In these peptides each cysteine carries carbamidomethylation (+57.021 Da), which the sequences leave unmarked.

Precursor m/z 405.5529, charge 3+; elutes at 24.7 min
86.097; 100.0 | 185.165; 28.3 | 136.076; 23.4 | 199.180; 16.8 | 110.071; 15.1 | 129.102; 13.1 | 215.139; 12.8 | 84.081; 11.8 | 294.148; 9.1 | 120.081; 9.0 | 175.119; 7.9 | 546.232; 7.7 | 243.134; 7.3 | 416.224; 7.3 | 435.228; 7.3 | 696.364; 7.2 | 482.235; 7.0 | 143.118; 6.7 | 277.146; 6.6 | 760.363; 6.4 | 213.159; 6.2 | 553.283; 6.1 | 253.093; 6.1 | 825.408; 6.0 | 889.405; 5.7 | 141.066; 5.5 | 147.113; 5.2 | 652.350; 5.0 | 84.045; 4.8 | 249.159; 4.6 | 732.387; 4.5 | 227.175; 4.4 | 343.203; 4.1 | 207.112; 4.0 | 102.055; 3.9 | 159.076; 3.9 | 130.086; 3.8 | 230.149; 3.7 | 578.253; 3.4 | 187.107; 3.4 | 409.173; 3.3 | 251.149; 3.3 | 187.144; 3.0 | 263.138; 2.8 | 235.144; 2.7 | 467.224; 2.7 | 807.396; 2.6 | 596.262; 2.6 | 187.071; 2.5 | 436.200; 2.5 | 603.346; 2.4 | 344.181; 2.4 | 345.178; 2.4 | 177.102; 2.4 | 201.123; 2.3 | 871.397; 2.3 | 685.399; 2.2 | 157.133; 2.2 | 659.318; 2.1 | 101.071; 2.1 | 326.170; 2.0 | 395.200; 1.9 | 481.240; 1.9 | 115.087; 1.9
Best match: VLIETIHDM[Oxidation]K
Posterior probability: 0.99
Modified residues: oxidation on M9 | Formula: C53H91N13O17S | Share of listed intensity explained: 69% | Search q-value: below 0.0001 | Protein: Ribosomal protein L19 (PHATRDRAFT_30262, B7GAA5) | Protein positions: 138-147 | Taxon: Phaeodactylum tricornutum | Neutral mass: 1213.637 Da | Stretches of unproven order: V1-L2
Assignments: L/I immonium = 86.10, a2 = 185.17, int. LI-CO = 199.18, H immonium = 110.07, y1-H2O = 129.10, int. TI = 215.14, K-NH3 immonium = 84.08, y2 = 294.15, y4 = 546.23, int. IE = 243.13, y6-CH4SO = 696.36, y4-CH4SO = 482.24, y6 = 760.36, b2 = 213.16, int. HD = 253.09, y7-CH4SO = 825.41, y7 = 889.41, y1 = 147.11, E-H2O immonium = 84.05, int. LI = 227.18, E immonium = 102.06, y1-NH3 = 130.09, y2-CH4SO = 230.15, y3 = 409.17, int. IH = 251.15, int. TI-CO = 187.14, int. TIHD = 467.22, y7-H2O++ = 436.20, int. IET = 344.18, y3-CH4SO = 345.18, y7-H2O = 871.40, y5 = 659.32, int. IET-H2O = 326.17, int. ETIH = 481.24

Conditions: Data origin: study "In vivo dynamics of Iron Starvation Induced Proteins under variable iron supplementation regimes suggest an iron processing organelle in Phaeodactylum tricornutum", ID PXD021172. The sample was sourced from Phaeodactylum tricornutum. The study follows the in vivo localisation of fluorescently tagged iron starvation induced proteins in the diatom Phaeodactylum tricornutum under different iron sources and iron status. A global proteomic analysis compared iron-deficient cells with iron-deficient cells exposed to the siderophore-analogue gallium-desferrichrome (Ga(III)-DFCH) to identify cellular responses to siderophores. Sample conditions: material: cells. Cleavage enzyme: trypsin. Acquisition was done on Q Exactive Plus.